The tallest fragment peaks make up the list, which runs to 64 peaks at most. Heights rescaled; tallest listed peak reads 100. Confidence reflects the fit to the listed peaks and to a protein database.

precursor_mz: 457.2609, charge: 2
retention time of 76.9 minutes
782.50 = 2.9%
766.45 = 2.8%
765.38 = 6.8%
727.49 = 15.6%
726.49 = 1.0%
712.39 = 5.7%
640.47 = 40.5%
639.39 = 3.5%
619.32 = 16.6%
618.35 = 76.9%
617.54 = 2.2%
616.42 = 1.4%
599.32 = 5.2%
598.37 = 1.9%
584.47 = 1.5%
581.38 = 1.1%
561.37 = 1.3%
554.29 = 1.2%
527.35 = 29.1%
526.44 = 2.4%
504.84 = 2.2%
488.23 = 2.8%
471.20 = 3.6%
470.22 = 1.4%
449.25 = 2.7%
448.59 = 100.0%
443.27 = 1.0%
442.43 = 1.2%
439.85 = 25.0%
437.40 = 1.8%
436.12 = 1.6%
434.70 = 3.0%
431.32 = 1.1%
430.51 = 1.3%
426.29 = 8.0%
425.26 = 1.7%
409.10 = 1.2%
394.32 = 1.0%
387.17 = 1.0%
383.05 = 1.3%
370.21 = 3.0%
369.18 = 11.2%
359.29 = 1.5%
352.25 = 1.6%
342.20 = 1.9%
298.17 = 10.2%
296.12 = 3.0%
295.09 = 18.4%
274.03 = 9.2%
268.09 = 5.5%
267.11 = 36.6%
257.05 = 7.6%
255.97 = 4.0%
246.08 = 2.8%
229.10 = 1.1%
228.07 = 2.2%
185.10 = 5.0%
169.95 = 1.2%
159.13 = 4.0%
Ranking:
- WSITQLR[Label:13C(6)15N(4)]	0.65
- WSITQIR[Label:13C(6)15N(4)]	0.35
I/L variants: identical fragment masses.
Observed mass: 912.507 Da
Peak assignments, assuming the first: 448.59 precursor-H2O++; 640.47 y5; 527.35 y4; 727.49 y6; 369.18 b3-H2O; 298.17 y2; 274.03 b2; 426.29 y3; 712.39 b6-NH3; 599.32 b5-NH3; 185.10 y1; 246.08 a2; 488.23 b4

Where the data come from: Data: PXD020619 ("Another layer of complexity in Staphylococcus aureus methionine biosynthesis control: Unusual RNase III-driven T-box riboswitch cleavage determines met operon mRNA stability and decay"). This sample is of Staphylococcus aureus subsp. aureus str. Newman origin. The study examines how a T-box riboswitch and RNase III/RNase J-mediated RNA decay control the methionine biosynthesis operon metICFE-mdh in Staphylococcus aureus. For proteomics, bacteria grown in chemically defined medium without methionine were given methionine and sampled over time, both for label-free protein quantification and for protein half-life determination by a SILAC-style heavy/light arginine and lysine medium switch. The proteins were cleaved with trypsin. Frag. method: CID. The fragment scans are low resolution (about ±0.5 m/z).